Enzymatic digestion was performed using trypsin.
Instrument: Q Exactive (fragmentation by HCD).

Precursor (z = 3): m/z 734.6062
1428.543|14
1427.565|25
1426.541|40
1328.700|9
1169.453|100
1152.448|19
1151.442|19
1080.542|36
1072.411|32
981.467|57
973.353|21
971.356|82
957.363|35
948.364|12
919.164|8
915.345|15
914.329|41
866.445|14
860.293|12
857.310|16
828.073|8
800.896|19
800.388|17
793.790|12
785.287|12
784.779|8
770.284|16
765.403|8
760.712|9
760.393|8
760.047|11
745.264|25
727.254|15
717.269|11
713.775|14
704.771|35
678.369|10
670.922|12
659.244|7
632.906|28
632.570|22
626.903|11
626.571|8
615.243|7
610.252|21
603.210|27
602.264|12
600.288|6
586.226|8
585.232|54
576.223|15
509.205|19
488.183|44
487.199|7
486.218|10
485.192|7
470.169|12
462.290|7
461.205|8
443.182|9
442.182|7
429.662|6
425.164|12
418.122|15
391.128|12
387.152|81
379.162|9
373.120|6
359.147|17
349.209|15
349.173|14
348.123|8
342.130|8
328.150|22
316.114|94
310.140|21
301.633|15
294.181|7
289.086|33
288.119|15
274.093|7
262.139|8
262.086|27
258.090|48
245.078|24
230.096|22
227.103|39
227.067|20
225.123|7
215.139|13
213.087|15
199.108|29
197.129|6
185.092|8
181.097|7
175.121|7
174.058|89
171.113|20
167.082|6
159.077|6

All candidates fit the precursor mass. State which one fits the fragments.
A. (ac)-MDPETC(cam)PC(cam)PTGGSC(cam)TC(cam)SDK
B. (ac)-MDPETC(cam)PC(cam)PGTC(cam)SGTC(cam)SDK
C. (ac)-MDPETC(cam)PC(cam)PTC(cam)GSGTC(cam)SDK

A, which is (ac)-MDPETC(cam)PC(cam)PTGGSC(cam)TC(cam)SDK. Tally of matched b and y ions: 17 for A, 14 for B and 14 for C.

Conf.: 99%
Labelled peaks: b1 174.058 | y2 262.139 | b2 289.086 | PET-18 internal 310.140 | PET internal 328.150 | DPE internal 342.130 | y3 349.173 | ETC(cam)-18 internal 373.120 | ETC(cam) internal 391.128 | C(cam)PC(cam) internal 418.122 | PETC(cam) internal 488.183 | y4 509.205 | y11-18^2 576.223 | y11^2 585.232 | y5 610.252 | y13-18^2 704.771 | y13^2 713.775 | PETC(cam)PC(cam) internal 745.264 | y6 770.284 | y14-18^2 784.779 | y14-18^2 iso1 785.287 | y14^2 793.790 | y7 857.310 | y8 914.329 | y17-18^2 948.364 | y17^2 957.363 | y9 971.356 | y10 1072.411 | y11-18 1151.442 | y11-18 iso1 1152.448 | y11 1169.453 | y13 1426.541